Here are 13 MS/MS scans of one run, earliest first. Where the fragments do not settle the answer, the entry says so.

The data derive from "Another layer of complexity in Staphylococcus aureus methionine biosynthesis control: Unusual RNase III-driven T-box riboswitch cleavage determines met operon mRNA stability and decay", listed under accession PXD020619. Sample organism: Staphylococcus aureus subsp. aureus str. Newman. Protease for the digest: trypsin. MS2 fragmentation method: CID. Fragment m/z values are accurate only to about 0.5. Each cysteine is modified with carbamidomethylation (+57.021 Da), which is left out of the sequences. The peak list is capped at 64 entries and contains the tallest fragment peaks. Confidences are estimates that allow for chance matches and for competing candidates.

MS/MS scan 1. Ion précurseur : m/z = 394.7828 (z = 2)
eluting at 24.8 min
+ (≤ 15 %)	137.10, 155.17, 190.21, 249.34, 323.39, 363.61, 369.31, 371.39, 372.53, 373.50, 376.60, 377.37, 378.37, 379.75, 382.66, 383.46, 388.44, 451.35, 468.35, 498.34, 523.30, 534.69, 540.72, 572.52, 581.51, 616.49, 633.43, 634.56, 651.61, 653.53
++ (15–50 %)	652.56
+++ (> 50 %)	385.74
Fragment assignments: y4 = 468.35, y5 +I = 581.51, y6 +A = 652.56, y1-H2O = 137.10, y4-NH3 = 451.35, prec-H2O++ = 385.74, y6 isotope = 653.53
Sequence: K[Label:13C(6)15N(2)]AIVTLK[Label:13C(6)15N(2)]
Reliability: near certain
Cleavages seen: 3 of 6 | Protein match: Large ribosomal subunit protein uL23 (rplW, A6QJ90) | Stretches of unproven order: V4-K7

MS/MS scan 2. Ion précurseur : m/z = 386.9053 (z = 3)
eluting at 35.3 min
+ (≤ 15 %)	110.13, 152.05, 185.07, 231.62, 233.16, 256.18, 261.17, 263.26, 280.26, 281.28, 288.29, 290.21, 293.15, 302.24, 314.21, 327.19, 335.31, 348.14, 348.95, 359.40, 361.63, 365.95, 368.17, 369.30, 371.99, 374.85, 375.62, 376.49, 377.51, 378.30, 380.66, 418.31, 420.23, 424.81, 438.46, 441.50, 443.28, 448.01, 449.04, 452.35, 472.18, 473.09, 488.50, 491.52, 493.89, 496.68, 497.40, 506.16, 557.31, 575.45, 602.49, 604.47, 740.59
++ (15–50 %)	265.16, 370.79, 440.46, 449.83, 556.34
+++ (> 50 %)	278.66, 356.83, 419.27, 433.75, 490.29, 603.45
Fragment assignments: y1 +R[Label:13C(6)15N(4)] = 185.07, y2 +A = 256.18, y3 +Y = 419.27, y4 +H = 556.34, y4++ = 278.66, y5++ +L = 335.31, y7++ +PL = 440.46, b2 +LR[Label:13C(6)15N(4)] = 280.26, b4 +PL = 490.29, b5 +L = 603.45, b6 +H = 740.59, b6++ = 370.79, b7++ +Y = 452.35, imm(H) = 110.13, y3 isotope = 420.23, y4 isotope = 557.31, b5 isotope = 604.47
Sequence: LR[Label:13C(6)15N(4)]PLLHYAR[Label:13C(6)15N(4)]
Reliability: near certain
Cleavages seen: 6 of 8 | Protein match: Poly(ribitol-phosphate) beta-N-acetylglucosaminyltransferase TarS (tarS, A0A0H3JPC6) | Stretches of unproven order: L1-R2, P3-L4

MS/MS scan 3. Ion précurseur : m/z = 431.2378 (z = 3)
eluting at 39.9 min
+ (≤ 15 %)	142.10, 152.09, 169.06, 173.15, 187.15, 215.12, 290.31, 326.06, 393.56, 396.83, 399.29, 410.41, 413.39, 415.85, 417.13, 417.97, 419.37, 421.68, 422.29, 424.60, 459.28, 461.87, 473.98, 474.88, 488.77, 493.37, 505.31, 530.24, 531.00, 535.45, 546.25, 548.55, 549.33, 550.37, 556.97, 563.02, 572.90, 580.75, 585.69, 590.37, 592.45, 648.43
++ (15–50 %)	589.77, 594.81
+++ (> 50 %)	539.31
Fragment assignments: y7++ = 417.13, y8++ +D = 474.88, y9++ +E = 539.31, y10++ +T = 589.77, b2 +LT = 215.12, y9-H2O++ = 530.24, b10-NH3++ = 546.25, a2 = 187.15
Sequence: LTEDIQGK[Label:13C(6)15N(2)]VDR[Label:13C(6)15N(4)]
Reliability: near certain
Cleavages seen: 4 of 10 | Protein match: UPF0478 protein SAV1739 (SAV1739, Q99TC5) | Stretches of unproven order: I5-R11

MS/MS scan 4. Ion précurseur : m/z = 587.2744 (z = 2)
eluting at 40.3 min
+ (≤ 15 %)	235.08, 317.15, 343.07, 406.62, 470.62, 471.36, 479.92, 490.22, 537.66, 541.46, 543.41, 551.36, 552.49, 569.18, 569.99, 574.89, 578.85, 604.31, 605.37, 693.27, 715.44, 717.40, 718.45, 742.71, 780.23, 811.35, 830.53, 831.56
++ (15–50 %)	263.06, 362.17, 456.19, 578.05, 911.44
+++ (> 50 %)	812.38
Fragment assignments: y7 = 812.38, y7++ = 406.62, y8 +V = 911.44, y8++ = 456.19, y9++ +Y = 537.66, b2 +VY = 263.06, b3 +V = 362.17, a2 = 235.08, prec-H2O++ = 578.05
Sequence: VYVPNDDEGR[Label:13C(6)15N(4)]
Reliability: likely

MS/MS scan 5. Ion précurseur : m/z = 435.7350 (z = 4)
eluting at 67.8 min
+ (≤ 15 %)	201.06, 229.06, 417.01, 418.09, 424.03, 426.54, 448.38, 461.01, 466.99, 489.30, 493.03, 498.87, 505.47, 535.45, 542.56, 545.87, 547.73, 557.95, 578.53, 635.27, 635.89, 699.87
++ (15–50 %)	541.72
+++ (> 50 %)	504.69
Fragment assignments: y12++ = 635.27, y12+++ = 424.03, y13+++ +E = 466.99, y14+++ +L = 504.69, y15+++ +E = 547.73, b2 +VE = 229.06, a2 = 201.06, y15-H2O+++ or y10-NH3++ = 541.72
Sequence: VELENGHEILAHVSGK[Label:13C(6)15N(2)]
Reliability: near certain
Cleavages seen: 4 of 15 | Protein match: Translation initiation factor IF-1 (infA, A6QJ70) | Stretches of unproven order: N5-K16

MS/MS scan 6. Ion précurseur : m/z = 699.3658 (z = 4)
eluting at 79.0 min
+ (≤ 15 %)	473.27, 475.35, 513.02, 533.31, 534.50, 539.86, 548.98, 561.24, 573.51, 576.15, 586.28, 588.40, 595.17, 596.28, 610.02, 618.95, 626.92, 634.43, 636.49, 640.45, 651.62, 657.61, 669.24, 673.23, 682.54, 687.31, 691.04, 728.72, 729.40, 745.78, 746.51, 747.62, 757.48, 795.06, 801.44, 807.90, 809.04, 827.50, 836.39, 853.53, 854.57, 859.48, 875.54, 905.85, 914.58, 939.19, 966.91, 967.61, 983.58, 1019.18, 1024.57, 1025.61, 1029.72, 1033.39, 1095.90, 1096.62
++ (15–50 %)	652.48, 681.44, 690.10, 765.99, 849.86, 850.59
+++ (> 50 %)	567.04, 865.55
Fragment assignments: y6 = 634.43, y8 +QI = 875.54, y10 +PG = 1029.72, y12++ +NC = 652.48, y14++ +NI = 765.99, y16++ +PA = 849.86, y16+++ = 567.04, y17+++ +E = 610.02, y24+++ = 865.55, b8 = 854.57, b9 +I = 967.61, b10 +E = 1096.62, b13++ +PAN = 690.10, b14++ +I = 746.51, b8-H2O = 836.39, y17++ or y9-H2O = 914.58
Sequence: SLSSDDK[Label:13C(6)15N(2)]IIEPANINCPGQIVVSGHK[Label:13C(6)15N(2)]
Reliability: near certain
Cleavages seen: 10 of 25 | Stretches of unproven order: S1-L2, S3-I8, P11-A12, N15-C16, P17-G18, Q19-I20, V21-K26

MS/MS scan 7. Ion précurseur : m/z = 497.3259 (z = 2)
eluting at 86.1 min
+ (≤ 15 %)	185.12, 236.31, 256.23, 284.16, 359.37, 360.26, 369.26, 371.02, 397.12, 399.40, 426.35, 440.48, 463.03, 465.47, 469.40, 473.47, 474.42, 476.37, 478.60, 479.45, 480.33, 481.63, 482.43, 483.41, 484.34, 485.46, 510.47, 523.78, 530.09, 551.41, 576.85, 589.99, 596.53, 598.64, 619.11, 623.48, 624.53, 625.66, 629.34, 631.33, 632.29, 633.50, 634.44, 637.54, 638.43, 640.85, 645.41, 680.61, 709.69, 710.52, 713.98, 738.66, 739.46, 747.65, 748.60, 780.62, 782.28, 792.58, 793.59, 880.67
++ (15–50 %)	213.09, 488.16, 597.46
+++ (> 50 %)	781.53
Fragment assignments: y4 = 484.34, y5 +L = 597.46, y6 +I = 710.52, y7 +A = 781.53, y8 +V = 880.67, b2 +IV = 213.09, b3 +A = 284.16, b4 +I = 397.12, b5 +L = 510.47, b6 +L = 623.48, b7 +D = 738.66, a2 = 185.12, prec-H2O++ = 488.16, y4 isotope = 485.46, y5 isotope = 598.64, b6 isotope = 624.53, b7 isotope = 739.46
Sequence: IVAILLDTK[Label:13C(6)15N(2)]
Reliability: near certain
Cleavages seen: 7 of 8 | Protein match: Pyruvate kinase (pyk, Q99TG5) | Stretches of unproven order: T8-K9

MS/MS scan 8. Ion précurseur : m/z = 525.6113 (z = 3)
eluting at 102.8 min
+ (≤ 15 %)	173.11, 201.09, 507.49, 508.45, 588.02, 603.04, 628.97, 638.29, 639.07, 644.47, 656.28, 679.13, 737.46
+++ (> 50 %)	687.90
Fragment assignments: y10++ = 638.29, y11++ +V = 687.90, b2 +TV = 201.09, a2 = 173.11
Sequence: TVVTDYFK[Label:13C(6)15N(2)]DIEAR[Label:13C(6)15N(4)]
Reliability: very likely
Cleavages seen: 2 of 12 | Protein match: Pseudouridine synthase (rluB, A0A0H3K887) | Stretches of unproven order: T1-V2, T4-R13

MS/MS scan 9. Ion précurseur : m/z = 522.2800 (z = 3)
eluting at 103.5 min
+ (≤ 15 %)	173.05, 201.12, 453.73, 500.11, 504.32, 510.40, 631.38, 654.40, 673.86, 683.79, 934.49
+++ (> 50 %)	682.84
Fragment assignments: y5 = 631.38, y11++ = 682.84, b2 +SI = 201.12, b8 = 934.49, y11-H2O++ = 673.86, a2 = 173.05
Sequence: SIGYK[Label:13C(6)15N(2)]DDFLSYLK[Label:13C(6)15N(2)]
Reliability: very likely
Cleavages seen: 2 of 12 | Protein match: Nicotinate phosphoribosyltransferase (nadC, A0A0H3K9A0) | Stretches of unproven order: S1-I2, G3-F8, L9-K13

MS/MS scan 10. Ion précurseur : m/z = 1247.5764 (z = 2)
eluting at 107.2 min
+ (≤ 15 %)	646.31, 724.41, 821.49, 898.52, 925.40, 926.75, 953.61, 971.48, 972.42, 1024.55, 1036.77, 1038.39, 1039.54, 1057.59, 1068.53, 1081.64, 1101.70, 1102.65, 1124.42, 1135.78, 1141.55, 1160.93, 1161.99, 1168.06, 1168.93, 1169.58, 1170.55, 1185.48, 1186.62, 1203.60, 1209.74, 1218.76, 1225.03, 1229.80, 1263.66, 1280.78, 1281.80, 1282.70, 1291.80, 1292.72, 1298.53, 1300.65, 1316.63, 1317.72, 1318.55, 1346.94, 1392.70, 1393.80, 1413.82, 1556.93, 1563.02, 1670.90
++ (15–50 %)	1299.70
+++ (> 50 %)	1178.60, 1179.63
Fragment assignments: y10 = 1178.60, y11 +I = 1291.80, y12 +T = 1392.70, b9 = 1102.65, b11 +TI = 1316.63, b10-H2O = 1185.48, b11-H2O = 1298.53, b11-NH3 = 1299.70, y10 isotope = 1179.63, y11 isotope = 1292.72, b11-NH3 isotope = 1300.65, b11 isotope = 1317.72
Sequence: IESACYTNYTIPPYYDSMVAK[Label:13C(6)15N(2)]
Reliability: very likely
Cleavages seen: 3 of 20 | Stretches of unproven order: I1-Y9, P12-K21

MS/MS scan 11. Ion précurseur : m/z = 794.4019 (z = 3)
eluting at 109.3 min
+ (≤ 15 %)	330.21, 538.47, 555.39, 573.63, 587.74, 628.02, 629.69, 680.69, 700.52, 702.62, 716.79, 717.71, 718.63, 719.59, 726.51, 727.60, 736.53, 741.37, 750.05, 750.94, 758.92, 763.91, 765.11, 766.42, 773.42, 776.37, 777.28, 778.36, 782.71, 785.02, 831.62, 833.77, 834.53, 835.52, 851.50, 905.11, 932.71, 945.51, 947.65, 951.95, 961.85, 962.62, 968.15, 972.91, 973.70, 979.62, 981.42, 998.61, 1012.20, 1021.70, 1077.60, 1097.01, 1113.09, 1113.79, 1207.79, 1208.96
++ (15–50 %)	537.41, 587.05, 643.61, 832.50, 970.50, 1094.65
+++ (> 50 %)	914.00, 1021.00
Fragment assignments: y14++ = 832.50, y15++ +Y = 914.00, y16++ +L = 970.50, y17++ +T = 1021.00, y18++ +I = 1077.60, y19++ +A = 1113.09, b6 = 555.39, b14++ = 763.91, y19-H2O+++ = 736.53, b6-H2O = 537.41, b6-H2O isotope = 538.47
Sequence: GVAITLYSPDEEHNISLIEDR[Label:13C(6)15N(4)]
Reliability: very likely
Cleavages seen: 7 of 20 | Protein match: DEAD-box ATP-dependent RNA helicase CshB (cshB, A0A0H3KGR0) | Stretches of unproven order: G1-V2, S8-N14, I15-R21

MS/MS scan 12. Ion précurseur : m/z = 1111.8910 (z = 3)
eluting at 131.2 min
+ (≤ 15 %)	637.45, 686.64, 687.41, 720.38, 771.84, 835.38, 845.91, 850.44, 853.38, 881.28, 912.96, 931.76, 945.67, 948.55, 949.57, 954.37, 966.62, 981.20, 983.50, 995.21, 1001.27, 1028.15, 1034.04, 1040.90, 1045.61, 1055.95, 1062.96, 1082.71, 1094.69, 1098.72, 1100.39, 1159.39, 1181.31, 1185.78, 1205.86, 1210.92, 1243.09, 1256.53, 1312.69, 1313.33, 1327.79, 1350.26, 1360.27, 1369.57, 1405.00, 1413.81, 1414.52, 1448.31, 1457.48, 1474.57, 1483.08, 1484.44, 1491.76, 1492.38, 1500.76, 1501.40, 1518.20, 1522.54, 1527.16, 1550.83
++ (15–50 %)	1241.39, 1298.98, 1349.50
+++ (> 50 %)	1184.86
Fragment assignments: y17++ = 945.67, y18++ +A = 981.20, y19++ +Y = 1062.96, y21++ +PF = 1184.86, y22++ +I = 1241.39, y23++ +D = 1298.98, y24++ +T = 1349.50, y25++ +E = 1413.81, y26++ +S = 1457.48, y27++ +S = 1500.76, y28+++ +V = 1034.04, b6 = 637.45, b8 +TD = 853.38, b9 +I = 966.62
Sequence: AYVSSETDIPFYAEAFGIR[Label:13C(6)15N(4)]EENVVPTGVPR[Label:13C(6)15N(4)]
Reliability: near certain
Cleavages seen: 11 of 29 | Protein match: CDP-glycerol glycerophosphotransferase family protein (NWMN_0187, A0A0H3KA93) | Stretches of unproven order: A1-Y2, P10-F11, E14-R30

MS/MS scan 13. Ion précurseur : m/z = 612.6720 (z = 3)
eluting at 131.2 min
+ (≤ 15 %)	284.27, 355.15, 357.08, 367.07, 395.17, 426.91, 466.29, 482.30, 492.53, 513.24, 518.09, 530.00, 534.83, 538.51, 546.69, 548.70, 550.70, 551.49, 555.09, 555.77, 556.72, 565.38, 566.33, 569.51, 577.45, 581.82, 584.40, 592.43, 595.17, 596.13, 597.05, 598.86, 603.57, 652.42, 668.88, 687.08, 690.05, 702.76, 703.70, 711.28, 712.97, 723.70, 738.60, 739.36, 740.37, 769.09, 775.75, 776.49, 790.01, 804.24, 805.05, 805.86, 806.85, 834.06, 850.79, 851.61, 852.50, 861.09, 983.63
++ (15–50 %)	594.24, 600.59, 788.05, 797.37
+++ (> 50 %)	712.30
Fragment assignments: y12++ = 712.30, y10-H2O++ = 603.57
Sequence: EIGISLLEEDK[Label:13C(6)15N(2)]IDFAK[Label:13C(6)15N(2)]
Reliability: very likely
Cleavages seen: 1 of 15 | Protein match: Phosphoglycerate kinase (pgk, A6QF82) | Stretches of unproven order: E1-I4, S5-K16